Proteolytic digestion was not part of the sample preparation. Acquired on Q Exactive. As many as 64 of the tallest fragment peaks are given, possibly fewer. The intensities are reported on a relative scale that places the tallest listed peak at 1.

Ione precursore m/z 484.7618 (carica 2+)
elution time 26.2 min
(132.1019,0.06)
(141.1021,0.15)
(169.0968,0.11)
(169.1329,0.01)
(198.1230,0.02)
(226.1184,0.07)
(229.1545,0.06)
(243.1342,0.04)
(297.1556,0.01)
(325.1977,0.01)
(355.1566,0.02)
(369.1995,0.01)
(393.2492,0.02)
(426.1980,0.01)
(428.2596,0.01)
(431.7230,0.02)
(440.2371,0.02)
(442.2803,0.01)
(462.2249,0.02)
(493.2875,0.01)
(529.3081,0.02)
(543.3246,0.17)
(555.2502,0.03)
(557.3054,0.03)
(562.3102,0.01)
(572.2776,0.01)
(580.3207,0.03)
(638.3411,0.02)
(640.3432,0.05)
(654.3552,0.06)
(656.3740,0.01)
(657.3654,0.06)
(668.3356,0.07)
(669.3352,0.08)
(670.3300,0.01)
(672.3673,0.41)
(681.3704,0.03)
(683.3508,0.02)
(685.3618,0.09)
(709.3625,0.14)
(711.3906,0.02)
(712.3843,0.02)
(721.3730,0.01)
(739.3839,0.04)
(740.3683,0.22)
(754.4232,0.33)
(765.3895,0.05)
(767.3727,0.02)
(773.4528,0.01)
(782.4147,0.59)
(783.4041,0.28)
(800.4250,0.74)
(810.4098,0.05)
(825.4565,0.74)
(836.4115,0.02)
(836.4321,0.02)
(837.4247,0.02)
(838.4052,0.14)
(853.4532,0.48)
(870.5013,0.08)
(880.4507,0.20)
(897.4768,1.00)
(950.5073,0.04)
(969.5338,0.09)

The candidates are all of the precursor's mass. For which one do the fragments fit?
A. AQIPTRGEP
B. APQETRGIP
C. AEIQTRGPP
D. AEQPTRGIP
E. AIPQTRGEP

Answer: B (APQETRGIP).

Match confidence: 99%
Ion assignments: {"141.1021": "a2", "169.0968": "b2", "198.1230": "internal PQ-CO", "226.1184": "internal PQ", "229.1545": "y2", "297.1556": "b3", "426.1980": "b4", "428.2596": "internal TRGI", "440.2371": "y8-H2O^2", "442.2803": "y4", "543.3246": "y5", "654.3552": "y6-H2O", "669.3352": "internal PQETRG", "672.3673": "y6", "683.3508": "b6", "740.3683": "b7", "782.4147": "y7-H2O", "783.4041": "y7-NH3", "800.4250": "y7", "825.4565": "a8", "836.4321": "b8-NH3", "853.4532": "b8", "880.4507": "y8-NH3", "897.4768": "y8"}